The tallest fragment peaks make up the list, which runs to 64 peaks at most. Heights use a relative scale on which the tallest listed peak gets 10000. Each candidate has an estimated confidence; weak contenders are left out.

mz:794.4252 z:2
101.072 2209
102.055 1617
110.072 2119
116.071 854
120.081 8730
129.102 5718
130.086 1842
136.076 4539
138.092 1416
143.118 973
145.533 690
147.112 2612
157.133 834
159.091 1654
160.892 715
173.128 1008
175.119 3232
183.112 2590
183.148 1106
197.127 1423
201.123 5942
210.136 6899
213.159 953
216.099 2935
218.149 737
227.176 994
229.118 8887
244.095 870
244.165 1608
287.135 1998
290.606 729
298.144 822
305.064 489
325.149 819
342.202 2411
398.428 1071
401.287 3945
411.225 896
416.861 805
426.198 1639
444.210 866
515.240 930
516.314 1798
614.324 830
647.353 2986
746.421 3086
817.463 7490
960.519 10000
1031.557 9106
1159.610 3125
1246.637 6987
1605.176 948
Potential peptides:
1. IDLSQAE(me)AVMDLIR [good, 90%]
Modifications: methylation on E7
Elemental formula: C68H118N18O23S
Theoretical neutral mass: 1586.8338 Da
Intensity explained: 57%
Backbone bonds with an ion: 11 of 13
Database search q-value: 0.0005
Species: Bacillus subtilis
Precursor neutral mass: 1586.836 Da
Peak annotations: 101.072 is immonium Q, 175.119 is y1, 201.123 is a2, 216.099 is internal SQ, 227.176 is internal LI, 229.118 is b2, 287.135 is internal SQA, 342.202 is b3, 401.287 is y3, 411.225 is b4-H2O, 444.210 is internal DLSQ, 516.314 is y4, 647.353 is y5, 746.421 is y6, 817.463 is y7, 960.519 is y8, 1031.557 is y9, 1159.610 is y10, 1246.637 is y11

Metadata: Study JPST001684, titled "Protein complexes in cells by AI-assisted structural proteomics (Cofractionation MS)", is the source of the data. Sample source (organism): Bacillus subtilis subsp. subtilis str. 168. Sample details: strain: 168. enzyme=trypsin. The spectra were recorded on Q Exactive.